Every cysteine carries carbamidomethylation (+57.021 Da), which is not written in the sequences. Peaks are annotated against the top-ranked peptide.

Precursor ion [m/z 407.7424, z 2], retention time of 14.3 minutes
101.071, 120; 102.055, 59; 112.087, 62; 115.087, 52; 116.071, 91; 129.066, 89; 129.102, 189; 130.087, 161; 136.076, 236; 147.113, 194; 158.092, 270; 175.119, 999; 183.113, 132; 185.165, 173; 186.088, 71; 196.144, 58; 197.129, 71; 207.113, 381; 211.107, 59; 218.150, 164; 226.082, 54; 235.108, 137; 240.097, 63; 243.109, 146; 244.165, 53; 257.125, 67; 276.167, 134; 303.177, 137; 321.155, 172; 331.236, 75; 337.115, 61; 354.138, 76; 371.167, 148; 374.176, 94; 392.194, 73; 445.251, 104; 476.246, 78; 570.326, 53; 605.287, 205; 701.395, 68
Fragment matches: 147.11: y1; 218.15: y2; 331.24: y3; 701.40: y6; 129.10: y1-H2O; 130.09: y1-NH3; 570.33: y5-NH3; 211.11: b2-NH3; 101.07: immonium Q
Peptide candidates:
* LNQQIAK (confidence 0.90)
Modifications: none
Elemental formula: C35H63N11O11
Calculated mass: 813.4709 Da
Mass error: -0.7 ppm
Matched intensity: 19%
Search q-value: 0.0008
From protein: Signal recognition particle 54 kDa protein (Srp54k, Q8T3P8)
Species: Drosophila melanogaster
Neutral mass: 813.470 Da
Residues the ladder does not order: N2-Q4

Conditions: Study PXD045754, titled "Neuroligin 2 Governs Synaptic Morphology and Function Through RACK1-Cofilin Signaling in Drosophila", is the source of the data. The sample originates from Drosophila melanogaster. Recorded for this sample: extract: affinity pull-down. The digesting enzyme was trypsin. Peptides were fragmented with HCD and the spectra were recorded on Q Exactive.